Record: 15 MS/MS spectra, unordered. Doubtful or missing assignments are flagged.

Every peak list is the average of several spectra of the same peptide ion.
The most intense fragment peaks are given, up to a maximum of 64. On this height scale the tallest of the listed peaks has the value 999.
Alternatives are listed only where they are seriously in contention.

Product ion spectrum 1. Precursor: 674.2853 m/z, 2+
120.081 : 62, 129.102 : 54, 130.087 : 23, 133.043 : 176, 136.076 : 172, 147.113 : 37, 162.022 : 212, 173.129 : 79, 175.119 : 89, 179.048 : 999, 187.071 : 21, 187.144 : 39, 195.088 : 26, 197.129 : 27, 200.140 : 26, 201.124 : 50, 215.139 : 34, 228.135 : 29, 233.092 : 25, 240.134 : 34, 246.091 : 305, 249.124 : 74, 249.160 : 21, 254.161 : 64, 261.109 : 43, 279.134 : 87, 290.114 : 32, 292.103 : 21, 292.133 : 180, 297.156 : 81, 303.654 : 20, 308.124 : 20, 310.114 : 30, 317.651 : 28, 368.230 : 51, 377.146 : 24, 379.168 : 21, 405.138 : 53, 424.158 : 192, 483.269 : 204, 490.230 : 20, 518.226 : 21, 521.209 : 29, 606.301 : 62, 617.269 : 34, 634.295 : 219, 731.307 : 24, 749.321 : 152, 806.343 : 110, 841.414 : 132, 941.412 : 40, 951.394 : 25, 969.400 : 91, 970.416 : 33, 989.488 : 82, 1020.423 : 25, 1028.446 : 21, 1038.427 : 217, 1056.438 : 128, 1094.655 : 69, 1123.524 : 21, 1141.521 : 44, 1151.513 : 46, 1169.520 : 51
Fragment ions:
* 179.048 = y1
* 634.295 = b6
* 424.158 = b4
* 292.133 = y2
* 133.043 = C(cam) immonium
* 136.076 = Y immonium
* 749.321 = b7
* 1056.438 = b10
* 806.343 = b8
* 969.400 = b9
* 173.129 = internal-SI-CO
* 606.301 = a6
* 1169.520 = b11
* 201.124 = internal-SI
* 1151.513 = b11-H2O
* 1141.521 = a11
* 941.412 = a9
* 617.269 = b6-NH3
* 970.416 = b9 isotope
* 290.114 = internal-GYS-H2O
* 310.114 = b3
* 521.209 = b5
* 317.651 = b6^2+
* 195.088 = b2
* 951.394 = b9-H2O
* 731.307 = b7-H2O
* 379.168 = y3
* 292.103 = b3-H2O
* 1028.446 = a10
* 308.124 = internal-GYS
ID: HGDNPLN(deam)GYSIC(cam)
Match confidence: 99%

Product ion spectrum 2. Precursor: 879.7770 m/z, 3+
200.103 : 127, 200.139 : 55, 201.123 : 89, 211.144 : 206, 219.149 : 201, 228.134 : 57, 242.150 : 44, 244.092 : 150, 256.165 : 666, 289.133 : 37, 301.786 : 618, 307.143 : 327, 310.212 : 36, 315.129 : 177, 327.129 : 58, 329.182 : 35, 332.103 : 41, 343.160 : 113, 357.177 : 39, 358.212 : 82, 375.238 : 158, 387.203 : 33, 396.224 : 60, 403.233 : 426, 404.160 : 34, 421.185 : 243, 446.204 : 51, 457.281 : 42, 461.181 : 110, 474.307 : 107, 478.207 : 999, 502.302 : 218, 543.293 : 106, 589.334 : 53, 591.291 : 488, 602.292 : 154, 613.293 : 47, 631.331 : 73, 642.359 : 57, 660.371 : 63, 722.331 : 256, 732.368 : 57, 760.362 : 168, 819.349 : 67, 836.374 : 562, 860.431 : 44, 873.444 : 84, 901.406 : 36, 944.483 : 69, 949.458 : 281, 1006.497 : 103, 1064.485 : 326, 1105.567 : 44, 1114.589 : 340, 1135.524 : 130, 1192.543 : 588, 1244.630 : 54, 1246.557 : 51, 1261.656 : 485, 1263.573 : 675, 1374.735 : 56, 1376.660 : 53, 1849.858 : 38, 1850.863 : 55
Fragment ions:
* 478.207 = y4
* 1263.573 = y12
* 256.165 = b3
* 1192.543 = y11
* 836.374 = y7
* 591.291 = y5
* 1261.656 = b12
* 403.233 = b4
* 1114.589 = b11
* 307.143 = y2
* 1064.485 = y9
* 949.458 = y8
* 722.331 = y6
* 421.185 = y3
* 502.302 = b5
* 315.129 = internal-AGAD
* 375.238 = a4
* 244.092 = internal-GAD
* 1135.524 = y10
* 200.103 = internal-AGA
* 343.160 = internal-DIN
* 461.181 = y4-NH3
* 474.307 = a5
* 631.331 = b12^2+
* 819.349 = y7-NH3
* 660.371 = b7
* 327.129 = internal-PDN
* 642.359 = b7-H2O
* 228.134 = internal-IN
* 1374.735 = b13
* 200.139 = internal-AK
* 1850.863 = y17 isotope
* 1244.630 = b12-NH3
* 1376.660 = y13
* 589.334 = b6
* 1246.557 = y12-NH3
* 242.150 = internal-IAG
* 332.103 = internal-GNC(cam)
* 357.177 = internal-GADI
* 1849.858 = y17
* 289.133 = y2-H2O
* 404.160 = y3-NH3
ID: GVVFVSAKPDNFIAGADINMIGNC(cam)K
Match confidence: 99%

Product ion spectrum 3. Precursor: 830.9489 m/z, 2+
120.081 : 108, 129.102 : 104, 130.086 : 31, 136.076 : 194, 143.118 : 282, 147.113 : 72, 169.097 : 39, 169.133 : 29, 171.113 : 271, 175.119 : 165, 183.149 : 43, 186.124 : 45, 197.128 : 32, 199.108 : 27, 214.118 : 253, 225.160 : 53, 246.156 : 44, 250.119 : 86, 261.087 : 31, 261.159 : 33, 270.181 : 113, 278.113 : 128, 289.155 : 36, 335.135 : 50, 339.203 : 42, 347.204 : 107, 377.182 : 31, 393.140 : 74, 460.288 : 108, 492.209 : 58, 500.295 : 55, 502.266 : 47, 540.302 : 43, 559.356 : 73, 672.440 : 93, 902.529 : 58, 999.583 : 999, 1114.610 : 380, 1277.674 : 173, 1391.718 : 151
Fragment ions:
* 999.583 = y9
* 1114.610 = y10
* 143.118 = a2
* 171.113 = b2
* 214.118 = internal-VN
* 136.076 = Y immonium
* 1277.674 = y11
* 175.119 = y1
* 1391.718 = y12
* 278.113 = internal-NY
* 270.181 = b3
* 460.288 = y4
* 347.204 = y3
* 672.440 = y6
* 250.119 = internal-NY-CO
* 393.140 = internal-NYD
* 559.356 = y5
* 492.209 = internal-VNYD
* 902.529 = y8
* 500.295 = y9^2+
* 186.124 = internal-VN-CO
* 246.156 = y2
* 540.302 = internal-PTELV
* 377.182 = internal-VNY
* 199.108 = internal-PT
ID: GIVNYDPTELVITAR
Match confidence: 99%

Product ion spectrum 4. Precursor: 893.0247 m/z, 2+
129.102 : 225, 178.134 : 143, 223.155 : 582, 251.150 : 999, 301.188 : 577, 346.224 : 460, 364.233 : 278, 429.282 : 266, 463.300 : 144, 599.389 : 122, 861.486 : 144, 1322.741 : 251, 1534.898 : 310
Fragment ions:
* 251.150 = b2
* 223.155 = a2
* 301.188 = y3
* 346.224 = b3-H2O
* 1534.898 = y14
* 364.233 = b3
* 429.282 = y4
* 1322.741 = y12
* 129.102 = y1-H2O
* 463.300 = b4
* 599.389 = y6
ID: HLLVAYYNLVGIKPGK
Match confidence: 90%

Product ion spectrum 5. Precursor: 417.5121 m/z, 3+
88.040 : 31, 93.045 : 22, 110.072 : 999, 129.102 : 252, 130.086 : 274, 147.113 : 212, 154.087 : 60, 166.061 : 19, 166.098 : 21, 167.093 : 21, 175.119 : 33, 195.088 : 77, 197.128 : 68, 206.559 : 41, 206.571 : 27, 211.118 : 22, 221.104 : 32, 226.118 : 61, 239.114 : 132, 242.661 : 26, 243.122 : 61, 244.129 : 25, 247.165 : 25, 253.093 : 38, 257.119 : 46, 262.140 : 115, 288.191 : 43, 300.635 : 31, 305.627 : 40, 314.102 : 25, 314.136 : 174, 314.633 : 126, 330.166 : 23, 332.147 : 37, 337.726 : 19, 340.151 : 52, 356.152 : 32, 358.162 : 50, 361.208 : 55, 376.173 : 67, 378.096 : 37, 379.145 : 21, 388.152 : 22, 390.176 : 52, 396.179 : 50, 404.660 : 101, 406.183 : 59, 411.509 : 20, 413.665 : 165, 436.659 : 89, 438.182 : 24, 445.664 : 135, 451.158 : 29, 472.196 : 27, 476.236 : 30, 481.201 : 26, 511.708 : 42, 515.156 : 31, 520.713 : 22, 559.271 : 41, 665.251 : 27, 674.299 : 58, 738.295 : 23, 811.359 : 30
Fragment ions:
* 110.072 = H immonium
* 130.086 = y1-NH3
* 129.102 = y1-H2O
* 147.113 = y1
* 445.664 = b7^2+
* 239.114 = b2
* 314.633 = b5^2+
* 262.140 = y2
* 436.659 = b7-H2O^2+
* 376.173 = b3
* 406.183 = y7-CH4SO^2+
* 674.299 = y6-CH4SO
* 361.208 = y3
* 358.162 = b3-H2O
* 396.179 = p-CH4SO^3+
* 257.119 = b4^2+
* 559.271 = y5-CH4SO
* 305.627 = b5-H2O^2+
* 253.093 = internal-HD
* 378.096 = internal-DM(ox)D
* 221.104 = b2-H2O
* 88.040 = D immonium
* 515.156 = internal-HDM(ox)D
* 811.359 = y7-CH4SO
* 476.236 = y4
* 244.129 = y2-H2O
* 438.182 = y7^2+
* 738.295 = y6
* 211.118 = a2
* 388.152 = b6^2+
* 379.145 = b6-H2O^2+
* 411.509 = p-H2O^3+
ID: HTHHDM(ox)DVDK
Match confidence: 99%

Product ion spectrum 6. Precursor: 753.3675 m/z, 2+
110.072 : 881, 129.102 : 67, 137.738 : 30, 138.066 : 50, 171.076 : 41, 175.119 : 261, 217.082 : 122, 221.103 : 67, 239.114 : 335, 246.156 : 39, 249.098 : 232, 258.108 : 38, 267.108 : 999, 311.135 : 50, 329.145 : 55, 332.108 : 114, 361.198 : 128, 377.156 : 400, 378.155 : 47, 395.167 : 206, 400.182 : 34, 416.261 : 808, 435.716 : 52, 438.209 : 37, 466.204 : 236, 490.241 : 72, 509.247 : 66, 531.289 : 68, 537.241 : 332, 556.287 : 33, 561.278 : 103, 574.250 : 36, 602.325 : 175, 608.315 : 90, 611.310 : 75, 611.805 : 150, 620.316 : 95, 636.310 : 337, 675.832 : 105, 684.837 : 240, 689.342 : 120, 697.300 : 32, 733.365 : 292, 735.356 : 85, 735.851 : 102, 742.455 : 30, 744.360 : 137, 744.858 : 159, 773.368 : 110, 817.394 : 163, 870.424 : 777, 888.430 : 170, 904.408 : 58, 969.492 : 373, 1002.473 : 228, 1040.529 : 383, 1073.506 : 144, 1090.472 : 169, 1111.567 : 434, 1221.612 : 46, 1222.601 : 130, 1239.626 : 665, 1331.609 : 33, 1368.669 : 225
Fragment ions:
* 267.108 = b2
* 110.072 = H immonium
* 416.261 = y4
* 870.424 = y8
* 1239.626 = y12
* 1111.567 = y11
* 377.156 = b3-H2O
* 1040.529 = y10
* 969.492 = y9
* 636.310 = b6
* 239.114 = a2
* 537.241 = b5
* 733.365 = y7
* 175.119 = y1
* 684.837 = y13^2+
* 466.204 = b4
* 249.098 = b2-H2O
* 1368.669 = y13
* 395.167 = b3
* 602.325 = y6
* 1090.472 = b10
* 744.858 = p-NH3^2+
* 611.805 = y12-NH3^2+
* 744.360 = p-H2O^2+
* 1222.601 = y12-NH3
* 773.368 = b7
* 675.832 = y13-H2O^2+
* 620.316 = y12^2+
* 608.315 = a6
* 611.310 = y12-H2O^2+
* 531.289 = y5
* 509.247 = a5
* 904.408 = b8
* 329.145 = internal-EQA
* 435.716 = y8^2+
* 311.135 = internal-EQA-H2O
* 378.155 = b3-H2O isotope
* 1221.612 = y12-H2O
* 246.156 = y2
* 258.108 = internal-EQ
* 438.209 = a4
* 574.250 = b11^2+
* 400.182 = internal-EQAA
* 556.287 = y11^2+
* 1331.609 = b13
ID: HEQAAVHMADGLAR
Match confidence: 99%

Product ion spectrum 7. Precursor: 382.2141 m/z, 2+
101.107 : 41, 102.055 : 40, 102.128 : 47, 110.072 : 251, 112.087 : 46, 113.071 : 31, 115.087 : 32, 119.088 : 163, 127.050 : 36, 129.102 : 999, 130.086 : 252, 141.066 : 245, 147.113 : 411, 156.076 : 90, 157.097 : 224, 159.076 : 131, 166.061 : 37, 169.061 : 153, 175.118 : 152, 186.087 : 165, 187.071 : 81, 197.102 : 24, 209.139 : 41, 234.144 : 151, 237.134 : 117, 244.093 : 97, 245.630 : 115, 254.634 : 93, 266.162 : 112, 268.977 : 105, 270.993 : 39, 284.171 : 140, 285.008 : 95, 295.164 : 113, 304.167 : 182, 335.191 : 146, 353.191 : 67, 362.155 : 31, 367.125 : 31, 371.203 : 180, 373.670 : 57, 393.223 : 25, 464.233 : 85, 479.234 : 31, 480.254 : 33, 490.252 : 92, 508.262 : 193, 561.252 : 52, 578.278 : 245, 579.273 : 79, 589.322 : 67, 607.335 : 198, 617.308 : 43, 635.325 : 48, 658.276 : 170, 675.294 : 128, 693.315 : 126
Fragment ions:
* 129.102 = a2
* 147.113 = y1
* 130.086 = y1-NH3
* 110.072 = H immonium
* 157.097 = b2
* 607.335 = y5
* 508.262 = y4
* 304.167 = y5^2+
* 371.203 = y3
* 284.171 = y2
* 237.134 = internal-VH
* 245.630 = y4-H2O^2+
* 295.164 = y5-H2O^2+
* 266.162 = y2-H2O
* 254.634 = y4^2+
* 490.252 = y4-H2O
* 589.322 = y5-H2O
* 353.191 = y3-H2O
* 617.308 = b6
* 209.139 = internal-VH-CO
* 101.107 = K immonium
* 480.254 = b5
* 362.155 = internal-HSH
* 393.223 = b4
ID: GVVHSHK
Match confidence: 99%

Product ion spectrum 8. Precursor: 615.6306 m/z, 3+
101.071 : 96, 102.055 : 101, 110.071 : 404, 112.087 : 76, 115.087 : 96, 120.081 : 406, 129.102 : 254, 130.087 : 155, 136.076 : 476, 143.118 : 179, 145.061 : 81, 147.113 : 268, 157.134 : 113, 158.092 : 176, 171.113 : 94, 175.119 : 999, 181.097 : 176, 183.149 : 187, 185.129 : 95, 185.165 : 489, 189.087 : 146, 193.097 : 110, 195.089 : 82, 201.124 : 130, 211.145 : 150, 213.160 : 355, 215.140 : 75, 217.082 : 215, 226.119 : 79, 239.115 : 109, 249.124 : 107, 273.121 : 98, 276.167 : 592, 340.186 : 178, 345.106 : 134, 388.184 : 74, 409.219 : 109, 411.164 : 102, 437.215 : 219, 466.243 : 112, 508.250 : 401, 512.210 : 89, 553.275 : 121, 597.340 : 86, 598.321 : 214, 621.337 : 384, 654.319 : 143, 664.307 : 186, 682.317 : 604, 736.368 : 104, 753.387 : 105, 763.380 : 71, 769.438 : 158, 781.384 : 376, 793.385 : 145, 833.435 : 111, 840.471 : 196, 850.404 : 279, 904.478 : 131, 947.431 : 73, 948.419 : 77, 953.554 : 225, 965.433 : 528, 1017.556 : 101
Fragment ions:
* 175.119 = y1
* 682.317 = b7
* 965.433 = y9
* 120.081 = F immonium
* 110.071 = H immonium
* 508.250 = y4
* 621.337 = y5
* 781.384 = b8
* 850.404 = y8
* 437.215 = y3
* 217.082 = internal-SE
* 664.307 = b7-H2O
* 143.118 = a2
* 158.092 = y1-NH3
* 189.087 = internal-SE-CO
* 793.385 = y7
* 654.319 = a7
* 345.106 = internal-N(deam)GGD
* 553.275 = b6
* 157.134 = internal-LA-CO
* 466.243 = b5
* 239.115 = internal-TH
* 409.219 = b4
* 753.387 = a8
* 736.368 = y6
* 411.164 = internal-HGSE
* 102.055 = E immonium
* 273.121 = y2-NH3
* 185.129 = internal-LA
* 171.113 = b2
* 195.089 = internal-HG
* 145.061 = internal-GS
* 948.419 = y9-H2O isotope
* 112.087 = R-NH3 immonium
* 215.140 = internal-IT
* 947.431 = y9-H2O
* 763.380 = b8-H2O
ID: GITHGSEVVN(deam)GGDLAFDR
Match confidence: 99%

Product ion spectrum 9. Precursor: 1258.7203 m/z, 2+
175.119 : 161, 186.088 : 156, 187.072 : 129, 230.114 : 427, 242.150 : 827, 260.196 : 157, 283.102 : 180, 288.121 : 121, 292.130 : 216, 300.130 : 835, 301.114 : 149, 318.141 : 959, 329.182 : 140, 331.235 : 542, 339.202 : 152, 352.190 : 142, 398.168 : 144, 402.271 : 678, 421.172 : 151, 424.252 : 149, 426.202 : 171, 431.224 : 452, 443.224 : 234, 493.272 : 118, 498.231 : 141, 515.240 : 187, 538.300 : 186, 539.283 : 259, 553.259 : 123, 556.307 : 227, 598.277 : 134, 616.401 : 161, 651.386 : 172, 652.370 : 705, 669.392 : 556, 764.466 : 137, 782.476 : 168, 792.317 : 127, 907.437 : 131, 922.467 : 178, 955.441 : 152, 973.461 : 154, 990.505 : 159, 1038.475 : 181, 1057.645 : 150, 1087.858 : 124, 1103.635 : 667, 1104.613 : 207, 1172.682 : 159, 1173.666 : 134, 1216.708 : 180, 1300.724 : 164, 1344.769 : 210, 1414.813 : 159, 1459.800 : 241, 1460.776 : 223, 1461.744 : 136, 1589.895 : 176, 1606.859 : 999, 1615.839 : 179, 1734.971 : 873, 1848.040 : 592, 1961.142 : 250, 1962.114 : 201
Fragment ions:
* 1606.859 = y15
* 1734.971 = y16
* 242.150 = b3
* 652.370 = b7-NH3
* 402.271 = y4
* 1103.635 = y11
* 1848.040 = y17
* 669.392 = b7
* 331.235 = y3
* 539.283 = b6-NH3
* 1961.142 = y18
* 1459.800 = y14
* 443.224 = b5
* 556.307 = b6
* 1344.769 = y13
* 1962.114 = y18 isotope
* 538.300 = b6-H2O
* 1216.708 = y12
* 651.386 = b7-H2O
* 426.202 = b5-NH3
* 782.476 = b8
* 1300.724 = b12
* 616.401 = y6
* 1172.682 = b11
* 260.196 = y2
* 186.088 = internal-AN
* 1057.645 = b10
* 764.466 = b8-H2O
* 1173.666 = y22^2+
ID: GIANSILIKFN(deam)QIGSLTETLAAIK
Match confidence: 99%

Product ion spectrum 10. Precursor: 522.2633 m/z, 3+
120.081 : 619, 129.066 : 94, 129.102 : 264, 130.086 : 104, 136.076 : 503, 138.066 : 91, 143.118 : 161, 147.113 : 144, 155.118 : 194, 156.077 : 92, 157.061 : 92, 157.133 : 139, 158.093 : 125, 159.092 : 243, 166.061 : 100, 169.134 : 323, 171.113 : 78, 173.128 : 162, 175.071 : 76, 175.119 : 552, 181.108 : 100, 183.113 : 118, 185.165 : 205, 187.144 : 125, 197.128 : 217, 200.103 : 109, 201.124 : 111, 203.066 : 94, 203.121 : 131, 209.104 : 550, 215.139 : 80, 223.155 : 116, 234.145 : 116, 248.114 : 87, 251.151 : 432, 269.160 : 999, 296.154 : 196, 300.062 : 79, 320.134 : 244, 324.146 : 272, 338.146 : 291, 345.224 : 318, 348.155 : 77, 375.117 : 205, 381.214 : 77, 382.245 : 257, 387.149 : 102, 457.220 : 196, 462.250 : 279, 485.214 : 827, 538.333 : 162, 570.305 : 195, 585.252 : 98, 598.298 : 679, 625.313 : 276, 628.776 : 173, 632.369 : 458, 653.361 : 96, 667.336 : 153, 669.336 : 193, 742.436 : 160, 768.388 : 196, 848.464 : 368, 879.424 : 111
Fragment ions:
* 269.160 = y2
* 485.214 = b4
* 598.298 = b5
* 120.081 = F immonium
* 209.104 = b2
* 251.151 = y2-H2O
* 338.146 = b3
* 382.245 = y3
* 320.134 = b3-H2O
* 457.220 = a4
* 768.388 = y7
* 570.305 = a5
* 669.336 = b6
* 538.333 = y5
* 879.424 = y8-NH3
* 387.149 = internal-DDGV
* 181.108 = a2
* 653.361 = y6
* 348.155 = internal-AEF
ID: HAEFLAQDDGVIHL
Match confidence: 99%

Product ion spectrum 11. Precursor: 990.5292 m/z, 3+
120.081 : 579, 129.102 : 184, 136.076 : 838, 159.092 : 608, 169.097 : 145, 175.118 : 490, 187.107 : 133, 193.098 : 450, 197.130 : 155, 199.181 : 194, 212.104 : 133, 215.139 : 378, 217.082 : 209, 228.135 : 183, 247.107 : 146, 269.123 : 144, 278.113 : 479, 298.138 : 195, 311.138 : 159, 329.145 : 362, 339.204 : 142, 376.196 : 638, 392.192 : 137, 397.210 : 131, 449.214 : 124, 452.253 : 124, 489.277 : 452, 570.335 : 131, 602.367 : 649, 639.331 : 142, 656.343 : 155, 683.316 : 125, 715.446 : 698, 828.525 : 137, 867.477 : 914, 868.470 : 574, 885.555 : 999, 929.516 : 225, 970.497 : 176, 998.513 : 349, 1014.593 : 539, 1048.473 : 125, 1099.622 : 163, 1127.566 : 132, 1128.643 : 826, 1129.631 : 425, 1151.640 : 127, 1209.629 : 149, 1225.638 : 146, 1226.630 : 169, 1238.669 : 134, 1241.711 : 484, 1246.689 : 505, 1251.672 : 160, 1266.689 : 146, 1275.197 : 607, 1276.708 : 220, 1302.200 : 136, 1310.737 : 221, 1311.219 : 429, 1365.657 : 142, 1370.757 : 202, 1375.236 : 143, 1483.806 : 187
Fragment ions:
* 885.555 = y9
* 136.076 = Y immonium
* 715.446 = y7
* 602.367 = y6
* 376.196 = y4
* 159.092 = W immonium
* 1014.593 = y10
* 175.118 = y1
* 278.113 = b3
* 489.277 = y5
* 193.098 = a2
* 1311.219 = y24^2+
* 1129.631 = y11
* 1266.689 = y23-H2O^2+
* 1375.236 = y26^2+
* 339.204 = internal-AGPI
* 828.525 = y8
* 1302.200 = y24-H2O^2+
* 1238.669 = y22-NH3^2+
ID: GYGAAGPIIDRDWLIELN(deam)EGLILLSGGR
Match confidence: 85%
Next best: GYGAAGPIIDR(cit)DWLIELNEGLILLSGGR (prob. 5%)
The doubt is over which residue is modified.

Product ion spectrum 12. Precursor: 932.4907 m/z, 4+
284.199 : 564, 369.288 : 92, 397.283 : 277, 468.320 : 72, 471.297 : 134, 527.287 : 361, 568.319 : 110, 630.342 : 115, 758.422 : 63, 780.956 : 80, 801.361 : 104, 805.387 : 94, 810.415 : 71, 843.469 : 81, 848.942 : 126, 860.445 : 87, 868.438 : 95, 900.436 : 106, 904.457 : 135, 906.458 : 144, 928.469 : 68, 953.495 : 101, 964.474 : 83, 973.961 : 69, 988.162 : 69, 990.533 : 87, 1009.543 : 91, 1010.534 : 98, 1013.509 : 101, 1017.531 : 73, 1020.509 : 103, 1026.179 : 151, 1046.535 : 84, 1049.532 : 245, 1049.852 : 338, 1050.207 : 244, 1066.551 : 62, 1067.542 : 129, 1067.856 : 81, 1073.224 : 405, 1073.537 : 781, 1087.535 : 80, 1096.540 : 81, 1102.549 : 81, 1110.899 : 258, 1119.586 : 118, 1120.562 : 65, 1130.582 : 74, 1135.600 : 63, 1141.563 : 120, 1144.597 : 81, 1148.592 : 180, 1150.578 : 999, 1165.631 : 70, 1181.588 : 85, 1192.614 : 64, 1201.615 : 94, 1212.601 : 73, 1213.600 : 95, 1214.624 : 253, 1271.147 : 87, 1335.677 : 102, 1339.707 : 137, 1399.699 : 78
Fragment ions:
* 1150.578 = y19^2+
* 284.199 = b3
* 1073.224 = y27^3+
* 1049.852 = y26^3+ isotope
* 397.283 = b4
* 1110.899 = y28^3+
* 1214.624 = y20^2+
* 1049.532 = y26^3+
* 1148.592 = y29^3+
* 906.458 = y15^2+
* 848.942 = y14^2+
* 1141.563 = y19-H2O^2+
* 568.319 = y9^2+
* 1020.509 = y17^2+
* 369.288 = a4
* 1271.147 = y21^2+
* 1399.699 = y23^2+
* 1066.551 = b19^2+
ID: GLILIAANYEQLKPYIDDTMLTDVQRETIFSR
Match confidence: 90%

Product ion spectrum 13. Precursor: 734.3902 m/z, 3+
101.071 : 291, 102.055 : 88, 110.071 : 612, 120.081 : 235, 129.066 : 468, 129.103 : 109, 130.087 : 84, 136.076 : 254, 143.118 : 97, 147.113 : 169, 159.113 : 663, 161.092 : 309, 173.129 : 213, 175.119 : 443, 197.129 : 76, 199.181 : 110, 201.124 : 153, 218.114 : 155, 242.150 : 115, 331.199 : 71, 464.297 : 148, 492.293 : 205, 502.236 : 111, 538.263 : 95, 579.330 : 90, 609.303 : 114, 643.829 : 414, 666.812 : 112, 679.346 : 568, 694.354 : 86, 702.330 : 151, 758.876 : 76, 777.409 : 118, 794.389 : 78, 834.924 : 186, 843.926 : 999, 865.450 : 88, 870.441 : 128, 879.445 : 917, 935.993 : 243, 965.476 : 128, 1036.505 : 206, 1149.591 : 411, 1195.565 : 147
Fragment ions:
* 843.926 = b17^2+
* 879.445 = b18^2+
* 110.071 = H immonium
* 679.346 = b14^2+
* 129.066 = internal-GA
* 643.829 = b13^2+
* 1149.591 = b12
* 161.092 = y2
* 101.071 = internal-GA-CO
* 935.993 = b19^2+
* 1036.505 = b11
* 492.293 = b5
* 834.924 = b17-H2O^2+
* 218.114 = y3
* 464.297 = a5
* 965.476 = b10
* 870.441 = b18-H2O^2+
* 777.409 = b16-H2O^2+
* 242.150 = internal-LGA
* 143.118 = a2
* 579.330 = b6
* 694.354 = b7
* 331.199 = y4
ID: GLLAHSDGDVALHALTDALLGAA
Match confidence: 99%

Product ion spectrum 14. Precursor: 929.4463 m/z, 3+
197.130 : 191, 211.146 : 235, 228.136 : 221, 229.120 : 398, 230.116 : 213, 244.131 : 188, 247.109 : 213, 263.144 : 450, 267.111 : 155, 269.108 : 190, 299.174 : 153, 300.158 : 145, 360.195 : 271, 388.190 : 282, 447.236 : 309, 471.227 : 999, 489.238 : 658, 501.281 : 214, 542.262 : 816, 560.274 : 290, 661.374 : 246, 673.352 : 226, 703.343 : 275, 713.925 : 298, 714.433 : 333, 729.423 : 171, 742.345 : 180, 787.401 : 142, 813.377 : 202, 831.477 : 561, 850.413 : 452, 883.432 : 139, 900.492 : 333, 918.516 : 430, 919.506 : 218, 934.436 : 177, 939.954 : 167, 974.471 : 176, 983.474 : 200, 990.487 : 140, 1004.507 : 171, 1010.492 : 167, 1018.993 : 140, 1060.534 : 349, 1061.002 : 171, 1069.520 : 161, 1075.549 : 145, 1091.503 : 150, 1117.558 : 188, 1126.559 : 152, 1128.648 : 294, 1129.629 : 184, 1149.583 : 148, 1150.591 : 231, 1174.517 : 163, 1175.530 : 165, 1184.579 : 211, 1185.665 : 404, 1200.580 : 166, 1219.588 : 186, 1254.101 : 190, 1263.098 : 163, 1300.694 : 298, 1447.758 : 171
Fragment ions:
* 831.477 = y9
* 918.516 = y10
* 1185.665 = y13
* 900.492 = y10-H2O
* 447.236 = y5
* 1300.694 = y14
* 1128.648 = y12
* 661.374 = y7
* 919.506 = y10 isotope
* 813.377 = b7
* 742.345 = b6
* 1447.758 = y15
* 1175.530 = b10-H2O isotope
* 1174.517 = b10-H2O
* 1091.503 = b9
ID: HM(ox)ASLWADYTFFDGPLSGLTLGTGGR
Match confidence: 75%
Next best: HMASLW(ox)ADYTFFDGPLSGLTLGTGGR (prob. 15%)
The doubt is over which residue is modified.

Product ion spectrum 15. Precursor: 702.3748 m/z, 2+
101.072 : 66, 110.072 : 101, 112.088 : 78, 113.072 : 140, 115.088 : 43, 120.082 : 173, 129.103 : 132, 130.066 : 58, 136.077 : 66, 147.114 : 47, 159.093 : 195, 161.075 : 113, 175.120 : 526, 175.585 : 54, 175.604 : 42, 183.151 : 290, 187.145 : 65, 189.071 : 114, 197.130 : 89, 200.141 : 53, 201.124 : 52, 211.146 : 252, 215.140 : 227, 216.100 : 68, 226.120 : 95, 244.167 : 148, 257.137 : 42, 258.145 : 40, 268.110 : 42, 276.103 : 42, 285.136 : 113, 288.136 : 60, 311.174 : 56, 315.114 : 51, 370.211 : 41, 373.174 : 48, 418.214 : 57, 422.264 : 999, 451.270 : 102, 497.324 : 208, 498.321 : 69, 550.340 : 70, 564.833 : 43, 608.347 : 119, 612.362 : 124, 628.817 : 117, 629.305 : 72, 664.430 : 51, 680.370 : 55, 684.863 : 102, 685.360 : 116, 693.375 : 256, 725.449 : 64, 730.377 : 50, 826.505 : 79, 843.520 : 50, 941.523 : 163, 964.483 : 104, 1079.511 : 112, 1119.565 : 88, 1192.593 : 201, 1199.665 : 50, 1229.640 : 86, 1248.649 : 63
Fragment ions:
* 422.264 = y7^2+
* 175.120 = y1
* 693.375 = p-H2O^2+
* 941.523 = y8-NH3
* 612.362 = y5-NH3
* 608.347 = y11^2+
* 189.071 = b2
* 161.075 = a2
* 1229.640 = b12
* 112.088 = R-NH3 immonium
* 498.321 = y4-NH3
* 725.449 = y6-NH3
* 315.114 = b4-H2O
* 843.520 = y7
* 373.174 = internal-SGLD
* 564.833 = y10^2+
* 276.103 = b3
* 258.145 = internal-SGL
ID: GMSGLDTLNALRR
Match confidence: 90%

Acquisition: Source species: Escherichia coli. The technique used to fragment the peptides was HCD.